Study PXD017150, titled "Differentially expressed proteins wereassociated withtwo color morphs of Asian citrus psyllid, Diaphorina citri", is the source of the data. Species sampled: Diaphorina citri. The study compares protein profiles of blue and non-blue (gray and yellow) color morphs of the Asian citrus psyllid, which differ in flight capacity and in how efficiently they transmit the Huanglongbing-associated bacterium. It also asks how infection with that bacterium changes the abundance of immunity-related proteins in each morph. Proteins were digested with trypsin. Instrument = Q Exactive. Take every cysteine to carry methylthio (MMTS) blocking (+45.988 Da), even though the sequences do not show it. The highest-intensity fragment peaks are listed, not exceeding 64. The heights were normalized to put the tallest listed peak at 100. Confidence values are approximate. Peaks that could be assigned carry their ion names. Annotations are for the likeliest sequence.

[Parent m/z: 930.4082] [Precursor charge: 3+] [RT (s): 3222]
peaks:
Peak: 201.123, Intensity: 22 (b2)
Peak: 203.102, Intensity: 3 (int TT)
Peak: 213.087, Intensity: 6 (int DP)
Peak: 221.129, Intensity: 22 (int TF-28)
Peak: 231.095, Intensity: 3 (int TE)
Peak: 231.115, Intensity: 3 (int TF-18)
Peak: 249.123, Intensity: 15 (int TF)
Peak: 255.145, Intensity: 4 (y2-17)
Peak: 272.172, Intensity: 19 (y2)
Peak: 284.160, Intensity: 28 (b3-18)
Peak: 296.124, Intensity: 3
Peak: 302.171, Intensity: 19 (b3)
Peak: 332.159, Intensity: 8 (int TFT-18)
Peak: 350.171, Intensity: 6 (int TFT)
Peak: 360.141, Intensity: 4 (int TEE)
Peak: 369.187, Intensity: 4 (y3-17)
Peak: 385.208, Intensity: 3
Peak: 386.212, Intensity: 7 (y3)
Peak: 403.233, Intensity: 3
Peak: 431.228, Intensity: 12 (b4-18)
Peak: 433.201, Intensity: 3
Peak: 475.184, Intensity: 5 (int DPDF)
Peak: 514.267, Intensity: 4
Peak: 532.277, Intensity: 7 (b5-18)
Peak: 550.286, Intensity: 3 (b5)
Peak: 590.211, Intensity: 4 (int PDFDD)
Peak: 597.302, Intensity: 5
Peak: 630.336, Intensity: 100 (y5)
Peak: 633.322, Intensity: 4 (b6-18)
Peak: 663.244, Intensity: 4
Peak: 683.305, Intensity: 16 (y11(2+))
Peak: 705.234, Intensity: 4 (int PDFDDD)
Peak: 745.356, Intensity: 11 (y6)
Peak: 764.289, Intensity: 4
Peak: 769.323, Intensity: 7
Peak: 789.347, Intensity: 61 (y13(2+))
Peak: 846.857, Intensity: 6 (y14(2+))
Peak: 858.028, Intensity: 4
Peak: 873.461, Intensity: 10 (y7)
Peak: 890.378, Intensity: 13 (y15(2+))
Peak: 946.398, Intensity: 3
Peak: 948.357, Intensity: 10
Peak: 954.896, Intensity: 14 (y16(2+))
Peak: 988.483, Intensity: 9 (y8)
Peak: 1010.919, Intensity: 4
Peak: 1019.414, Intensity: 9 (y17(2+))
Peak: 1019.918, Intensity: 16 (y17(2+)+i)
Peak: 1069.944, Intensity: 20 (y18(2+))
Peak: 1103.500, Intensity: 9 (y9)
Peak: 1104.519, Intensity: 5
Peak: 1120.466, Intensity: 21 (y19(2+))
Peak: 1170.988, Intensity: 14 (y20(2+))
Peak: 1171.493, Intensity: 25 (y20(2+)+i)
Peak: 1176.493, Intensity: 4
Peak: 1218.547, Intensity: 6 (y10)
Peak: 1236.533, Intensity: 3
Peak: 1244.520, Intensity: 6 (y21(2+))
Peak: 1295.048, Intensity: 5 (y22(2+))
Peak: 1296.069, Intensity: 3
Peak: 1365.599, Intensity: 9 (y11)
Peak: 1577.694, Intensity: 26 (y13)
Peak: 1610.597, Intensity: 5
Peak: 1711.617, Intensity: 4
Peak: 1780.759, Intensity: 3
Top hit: SLTFTTTEESDPDFDDDKDPFNPR
Match confidence: high
Modified residues: none
Molecular formula: C120H173N29O48
Monoisotopic mass: 2788.1988 Da
Precursor error: +1.4 ppm
Explained intensity: 88%
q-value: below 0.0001
Taxon: Diaphorina citri